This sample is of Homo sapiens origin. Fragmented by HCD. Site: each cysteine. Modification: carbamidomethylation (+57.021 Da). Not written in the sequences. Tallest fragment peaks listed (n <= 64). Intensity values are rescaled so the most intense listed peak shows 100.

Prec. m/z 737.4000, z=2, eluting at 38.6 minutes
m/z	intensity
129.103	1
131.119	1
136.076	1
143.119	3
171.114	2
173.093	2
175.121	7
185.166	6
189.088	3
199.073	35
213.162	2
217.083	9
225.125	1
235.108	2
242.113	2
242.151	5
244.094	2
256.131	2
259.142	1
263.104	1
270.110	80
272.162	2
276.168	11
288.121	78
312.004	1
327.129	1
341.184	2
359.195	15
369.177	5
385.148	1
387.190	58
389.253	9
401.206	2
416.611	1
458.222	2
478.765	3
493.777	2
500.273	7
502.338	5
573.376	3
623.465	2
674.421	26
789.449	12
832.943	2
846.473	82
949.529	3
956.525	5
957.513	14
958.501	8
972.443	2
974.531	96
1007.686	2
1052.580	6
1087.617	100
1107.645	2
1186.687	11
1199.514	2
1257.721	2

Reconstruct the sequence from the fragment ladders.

The precursor is at m/z 737.4000, its charge is 2+, and its neutral mass is 1472.785 Da.

Beginning at water plus a proton (19.018), read the y ions from the C-terminus:
y1 175.121: +156.103 = R
y2 276.168: +101.047 = T
y3 389.253: +113.085 = L/I
y4 502.338: +113.085 = L/I
y5 573.376: +71.038 = A
y6 674.421: +101.045 = T
y7 789.449: +115.028 = D
y8 846.473: +57.024 = G
y9 974.531: +128.058 = Q
y10 1087.617: +113.086 = L/I
y11 1186.687: +99.070 = V
y12 1257.721: +71.034 = A
Gap between the last y ion and the whole peptide (MH+): 216.07 = a gap that fits D + T, or E + S (order open)

Series: b; read from: N-terminus; start: a proton (1.007):
b2 217.083: +216.076 = a gap that fits D + T, or E + S (order open)
b3 288.121: +71.038 = A
b4 387.190: +99.069 = V
b5 500.273: +113.083 = L/I

Result: <gap 216.076>AVLQGDTALLTR, incomplete where a mass is shown. Mass does not tell L from I, so L stands for either.

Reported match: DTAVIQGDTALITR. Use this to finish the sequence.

Gap 216.076 -> DT (216.075)
The whole peptide comes to 1472.783 Da, against 1472.785 measured.

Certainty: 0.90
Interpreted peaks:
- y1+, 175.121
- y2+, 276.168
- y3+, 389.253
- y4+, 502.338
- y5+, 573.376
- y6+, 674.421
- y7+, 789.449
- y8+, 846.473
- y9+, 974.531
- y10+, 1087.617
- y11+, 1186.687
- y12+, 1257.721
- b2+, 217.083
- b3+, 288.121
- b4+, 387.190
- b5+, 500.273
- y2-NH3+, 259.142
- y9-H2O+, 956.525
- y9-NH3+, 957.513
- y9-H2O++, 478.765
- b2-H2O+, 199.073
- b3-H2O+, 270.110
- b4-H2O+, 369.177
- a2+, 189.088
- a4+, 359.195
- internal-AV-CO, 143.119
- internal-AV, 171.114
- internal-TA, 173.093
- internal-VI-CO, 185.166
- internal-VI, 213.162
- internal-IQ, 242.151
- internal-TAV, 272.162
- internal-DTAL, 401.206